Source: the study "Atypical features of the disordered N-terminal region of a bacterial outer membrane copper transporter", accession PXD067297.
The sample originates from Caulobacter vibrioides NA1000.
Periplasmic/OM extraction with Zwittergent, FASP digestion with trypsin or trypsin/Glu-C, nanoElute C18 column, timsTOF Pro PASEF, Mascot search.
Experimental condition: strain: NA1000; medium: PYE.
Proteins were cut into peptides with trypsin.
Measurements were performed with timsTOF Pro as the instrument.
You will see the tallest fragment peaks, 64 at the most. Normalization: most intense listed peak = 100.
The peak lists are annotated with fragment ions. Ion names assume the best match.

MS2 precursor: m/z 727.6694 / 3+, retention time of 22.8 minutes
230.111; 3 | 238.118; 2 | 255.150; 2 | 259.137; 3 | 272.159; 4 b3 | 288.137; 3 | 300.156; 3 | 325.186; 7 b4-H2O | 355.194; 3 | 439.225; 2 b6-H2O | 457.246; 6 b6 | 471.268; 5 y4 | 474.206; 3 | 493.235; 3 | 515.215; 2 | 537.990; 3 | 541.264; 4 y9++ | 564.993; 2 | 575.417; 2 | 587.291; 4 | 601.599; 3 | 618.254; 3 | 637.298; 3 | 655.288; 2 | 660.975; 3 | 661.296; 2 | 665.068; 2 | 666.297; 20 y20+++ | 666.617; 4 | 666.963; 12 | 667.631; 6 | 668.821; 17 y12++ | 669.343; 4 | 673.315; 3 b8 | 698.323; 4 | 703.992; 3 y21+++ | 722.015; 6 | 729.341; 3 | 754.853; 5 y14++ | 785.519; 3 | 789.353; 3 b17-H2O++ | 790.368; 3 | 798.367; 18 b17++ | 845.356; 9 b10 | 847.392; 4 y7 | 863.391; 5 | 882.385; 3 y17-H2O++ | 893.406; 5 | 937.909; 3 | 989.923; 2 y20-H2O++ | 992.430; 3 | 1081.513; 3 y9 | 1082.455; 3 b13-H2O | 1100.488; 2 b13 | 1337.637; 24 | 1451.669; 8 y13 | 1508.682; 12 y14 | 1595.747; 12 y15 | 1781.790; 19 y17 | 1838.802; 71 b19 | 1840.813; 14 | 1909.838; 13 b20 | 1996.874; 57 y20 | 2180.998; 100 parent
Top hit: AISAGGESGDPASPHFNDQAPR, 0.99
Modified residues: none
Elemental formula: C91H137N29O34
Monoisotopic mass: 2179.9883 Da
Precursor error: -0.9 ppm
Matched intensity: 73%
Bonds covered: 15 of 21
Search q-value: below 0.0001
Protein: Chitooligosaccharide deacetylase (CCNA_01180, A0A0H3C7H9)
Neutral mass: 2179.986 Da